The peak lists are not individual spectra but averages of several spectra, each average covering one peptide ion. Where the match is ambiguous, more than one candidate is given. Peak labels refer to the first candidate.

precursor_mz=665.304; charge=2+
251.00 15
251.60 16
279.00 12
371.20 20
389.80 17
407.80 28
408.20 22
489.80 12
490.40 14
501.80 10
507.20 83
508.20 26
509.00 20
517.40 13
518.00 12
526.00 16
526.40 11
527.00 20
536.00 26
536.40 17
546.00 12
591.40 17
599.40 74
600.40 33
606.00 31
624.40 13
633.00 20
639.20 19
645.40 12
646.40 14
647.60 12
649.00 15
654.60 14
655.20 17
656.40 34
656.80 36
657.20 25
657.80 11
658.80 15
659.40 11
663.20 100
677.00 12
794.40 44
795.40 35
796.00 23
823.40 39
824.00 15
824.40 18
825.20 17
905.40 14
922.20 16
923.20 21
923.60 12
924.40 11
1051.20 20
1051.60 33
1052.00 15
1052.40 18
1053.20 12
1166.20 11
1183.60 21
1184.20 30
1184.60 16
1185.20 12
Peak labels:
ion	m/z
y(4)+	507.20
y(5)+	606.00
y(6)+	663.20
y(7)+	794.40
y(8)+	922.20
y(9)+	1051.60
y(9)++	526.40
b(2)+	279.00
b(3)+	408.20
b(4)+	536.00
b(7)+	823.40
b(10)+	1183.60
y(8)-NH3+	905.40
a(2)+	251.00
precursor-H2O++	656.40
Proposed sequence: FMEQMGVNM[+15.9949]VK
P(correct): 99%
Explained intensity: 36%
Bond coverage: 7 of 10

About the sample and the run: Organism of origin: Danio rerio. MS2 fragmentation method: CID. The fragment scans are low resolution (about ±0.5 m/z).